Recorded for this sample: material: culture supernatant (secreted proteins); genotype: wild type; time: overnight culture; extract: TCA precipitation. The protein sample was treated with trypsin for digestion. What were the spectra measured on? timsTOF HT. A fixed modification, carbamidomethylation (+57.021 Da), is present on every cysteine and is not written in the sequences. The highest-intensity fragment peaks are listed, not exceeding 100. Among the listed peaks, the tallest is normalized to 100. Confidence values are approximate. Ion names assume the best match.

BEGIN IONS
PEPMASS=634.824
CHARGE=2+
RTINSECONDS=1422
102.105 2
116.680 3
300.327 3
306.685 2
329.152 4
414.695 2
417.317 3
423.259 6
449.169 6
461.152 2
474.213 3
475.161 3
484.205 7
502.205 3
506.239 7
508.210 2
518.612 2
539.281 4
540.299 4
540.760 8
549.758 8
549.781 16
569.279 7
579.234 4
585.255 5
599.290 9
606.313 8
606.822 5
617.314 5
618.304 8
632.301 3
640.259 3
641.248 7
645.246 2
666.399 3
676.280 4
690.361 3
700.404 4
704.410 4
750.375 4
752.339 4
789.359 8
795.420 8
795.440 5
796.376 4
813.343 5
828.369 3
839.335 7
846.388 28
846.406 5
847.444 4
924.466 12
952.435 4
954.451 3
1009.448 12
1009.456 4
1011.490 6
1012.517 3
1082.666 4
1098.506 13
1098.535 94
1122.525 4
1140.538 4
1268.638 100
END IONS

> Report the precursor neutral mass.
The expression (m/z − 1.00728) × 2 evaluates to 1267.633 Da.

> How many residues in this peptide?
Residues: 11.

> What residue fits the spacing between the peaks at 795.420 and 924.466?
Taking the difference yields 129.046, in agreement with glutamate (E), residue mass 129.043.

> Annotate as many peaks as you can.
{"y3": 423.259, "y6": 795.420, "y7": 924.466, "y8": 1011.490, "y9": 1098.535, "y10++": 606.313, "b5": 474.213, "b8": 846.388, "b9": 1009.448, "b10": 1122.525, "y9-H2O++": 540.760, "b6-H2O": 585.255, "b8-H2O": 828.369, "b8-H2O++": 414.695, "parent": 1268.638}

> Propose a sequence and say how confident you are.
GISSEQ(+0.98)KDYIK
Match confidence: 0.98
Also possible: nothing close

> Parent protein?
Uncharacterized protein (D1631_16505, A0A3M7TJF5), residues 41 to 51.

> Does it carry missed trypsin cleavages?
Uncut after K7; total 1.

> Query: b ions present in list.
b5, b8, b9 and b10.